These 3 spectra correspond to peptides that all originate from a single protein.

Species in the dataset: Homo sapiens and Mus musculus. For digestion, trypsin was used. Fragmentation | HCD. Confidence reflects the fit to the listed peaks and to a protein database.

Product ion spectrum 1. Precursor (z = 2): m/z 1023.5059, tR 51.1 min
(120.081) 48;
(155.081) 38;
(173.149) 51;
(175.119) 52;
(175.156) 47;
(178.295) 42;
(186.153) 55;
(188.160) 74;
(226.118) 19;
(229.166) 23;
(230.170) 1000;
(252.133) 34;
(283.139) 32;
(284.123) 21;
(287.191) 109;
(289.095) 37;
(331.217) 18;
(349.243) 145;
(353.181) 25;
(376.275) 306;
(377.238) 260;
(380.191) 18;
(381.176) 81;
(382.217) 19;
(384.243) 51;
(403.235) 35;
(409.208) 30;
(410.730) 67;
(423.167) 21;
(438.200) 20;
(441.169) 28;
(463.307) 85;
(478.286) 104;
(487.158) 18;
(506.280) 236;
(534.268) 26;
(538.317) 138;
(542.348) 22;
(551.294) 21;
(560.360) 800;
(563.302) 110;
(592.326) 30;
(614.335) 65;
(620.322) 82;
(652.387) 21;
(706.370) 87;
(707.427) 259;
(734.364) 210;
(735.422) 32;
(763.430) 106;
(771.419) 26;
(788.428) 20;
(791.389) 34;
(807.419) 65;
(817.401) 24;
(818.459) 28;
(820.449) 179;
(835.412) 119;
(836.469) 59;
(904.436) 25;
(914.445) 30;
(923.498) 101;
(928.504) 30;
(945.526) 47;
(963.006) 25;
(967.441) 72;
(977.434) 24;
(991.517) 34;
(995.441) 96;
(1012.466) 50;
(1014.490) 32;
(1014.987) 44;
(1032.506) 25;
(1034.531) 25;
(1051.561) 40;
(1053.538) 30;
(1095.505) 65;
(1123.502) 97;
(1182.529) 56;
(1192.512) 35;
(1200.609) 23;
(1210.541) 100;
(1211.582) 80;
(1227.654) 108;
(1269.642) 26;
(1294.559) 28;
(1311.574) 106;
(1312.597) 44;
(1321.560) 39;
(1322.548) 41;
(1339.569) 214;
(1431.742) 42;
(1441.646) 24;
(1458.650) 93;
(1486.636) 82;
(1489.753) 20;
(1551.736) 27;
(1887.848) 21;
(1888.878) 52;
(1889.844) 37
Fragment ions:
376.275,y1
463.307,y2
560.360,y3
707.427,y4
836.469,y5
923.498,y6
1051.561,y7
1211.582,y8
377.238,b1
506.280,b2
563.302,b3
620.322,b4
734.364,b5
835.412,b6
995.441,b7
1123.502,b8
1210.541,b9
1339.569,b10
1486.636,b11
542.348,y3-H2O
818.459,y5-H2O
1034.531,y7-NH3
817.401,b6-H2O
977.434,b7-H2O
1192.512,b9-H2O
1321.560,b10-H2O
1322.548,b10-NH3
349.243,a1
478.286,a2
592.326,a4
706.370,a5
807.419,a6
967.441,a7
1095.505,a8
1311.574,a10
1458.650,a11
1014.490,parent-H2O++
1014.987,parent-NH3++
289.095,C(+57.02)Q internal
120.081,immonium F
230.170,tag ion
Peptide: (+229.16)-FEGGNTC(+57.02)QSEFPSK(+229.16)
Probability correct: 0.99

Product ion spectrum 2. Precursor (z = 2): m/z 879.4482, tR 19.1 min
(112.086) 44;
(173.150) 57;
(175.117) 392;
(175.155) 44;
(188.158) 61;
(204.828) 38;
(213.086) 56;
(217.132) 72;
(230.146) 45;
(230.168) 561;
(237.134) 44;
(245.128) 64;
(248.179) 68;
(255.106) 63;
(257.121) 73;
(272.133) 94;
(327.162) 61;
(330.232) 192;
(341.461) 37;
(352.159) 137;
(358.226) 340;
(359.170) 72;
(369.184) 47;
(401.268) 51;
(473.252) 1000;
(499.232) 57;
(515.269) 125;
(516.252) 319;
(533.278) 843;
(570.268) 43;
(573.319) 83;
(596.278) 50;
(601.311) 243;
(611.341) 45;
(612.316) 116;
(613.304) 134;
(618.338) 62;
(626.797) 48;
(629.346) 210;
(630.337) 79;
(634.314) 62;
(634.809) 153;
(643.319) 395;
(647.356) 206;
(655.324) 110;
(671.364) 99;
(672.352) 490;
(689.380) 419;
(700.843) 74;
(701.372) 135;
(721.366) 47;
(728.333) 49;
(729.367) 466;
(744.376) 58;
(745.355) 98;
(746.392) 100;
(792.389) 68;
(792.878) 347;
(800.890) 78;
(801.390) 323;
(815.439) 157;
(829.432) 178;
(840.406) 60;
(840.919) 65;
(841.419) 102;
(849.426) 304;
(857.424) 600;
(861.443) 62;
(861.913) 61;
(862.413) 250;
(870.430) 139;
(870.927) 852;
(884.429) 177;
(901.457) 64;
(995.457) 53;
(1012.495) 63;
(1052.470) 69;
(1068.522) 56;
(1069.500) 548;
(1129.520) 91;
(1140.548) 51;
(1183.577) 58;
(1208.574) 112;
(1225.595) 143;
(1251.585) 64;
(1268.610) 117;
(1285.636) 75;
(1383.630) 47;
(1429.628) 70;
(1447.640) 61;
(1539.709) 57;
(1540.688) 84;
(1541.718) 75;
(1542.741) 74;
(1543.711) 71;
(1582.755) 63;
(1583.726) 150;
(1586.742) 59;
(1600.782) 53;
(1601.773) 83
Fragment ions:
175.117,y1
533.278,y4
689.380,y5
901.457,y7
1285.636,y10
643.319,y10++
358.226,b1
473.252,b2
601.311,b3
729.367,b4
857.424,b5
1069.500,b7
1225.595,b8
613.304,b8++
792.389,b11++
272.133,y2-NH3
515.269,y4-H2O
516.252,y4-NH3
672.352,y5-NH3
884.429,y7-NH3
1012.495,y8-NH3
1140.548,y9-NH3
1268.610,y10-NH3
634.314,y10-H2O++
634.809,y10-NH3++
1383.630,y11-NH3
840.406,b5-NH3
1052.470,b7-NH3
1208.574,b8-NH3
330.232,a1
573.319,a3
701.372,a4
829.432,a5
870.430,parent-H2O++
870.927,parent-NH3++
213.086,PD internal
217.132,PF-CO internal
245.128,PF internal
257.121,QQ internal
359.170,PFN internal
369.184,PDR internal
112.086,immonium R-NH3
230.168,tag ion
Peptide: (+229.16)-QDQQQPDRPFNR
Probability correct: 0.99

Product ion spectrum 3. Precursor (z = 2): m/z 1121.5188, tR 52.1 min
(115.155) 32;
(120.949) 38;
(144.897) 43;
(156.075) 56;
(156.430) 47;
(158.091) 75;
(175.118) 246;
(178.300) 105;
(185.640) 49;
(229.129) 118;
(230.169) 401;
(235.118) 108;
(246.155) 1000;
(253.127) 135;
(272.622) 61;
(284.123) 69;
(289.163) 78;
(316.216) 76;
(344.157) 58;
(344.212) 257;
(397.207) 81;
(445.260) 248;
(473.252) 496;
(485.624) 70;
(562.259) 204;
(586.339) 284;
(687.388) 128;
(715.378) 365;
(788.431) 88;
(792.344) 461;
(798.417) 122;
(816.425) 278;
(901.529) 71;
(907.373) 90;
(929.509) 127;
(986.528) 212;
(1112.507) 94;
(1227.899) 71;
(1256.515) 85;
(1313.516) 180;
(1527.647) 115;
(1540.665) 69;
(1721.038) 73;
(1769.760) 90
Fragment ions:
175.118,y1
246.155,y2
562.259,y5
792.344,y7
907.373,y8
1313.516,y12
1527.647,y14
1769.760,y16
344.212,b1
473.252,b2
586.339,b3
715.378,b4
816.425,b5
929.509,b6
986.528,b7
158.091,y1-NH3
229.129,y2-NH3
344.157,y3-NH3
798.417,b5-H2O
316.216,a1
445.260,a2
687.388,a4
788.431,a5
1112.507,parent-H2O++
230.169,tag ion
Peptide: (+229.16)-NELETLGYGEDTESNDAR
Probability correct: 0.99

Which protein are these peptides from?
PHD finger protein 3 (Phf3, B2RQG2, Mus musculus).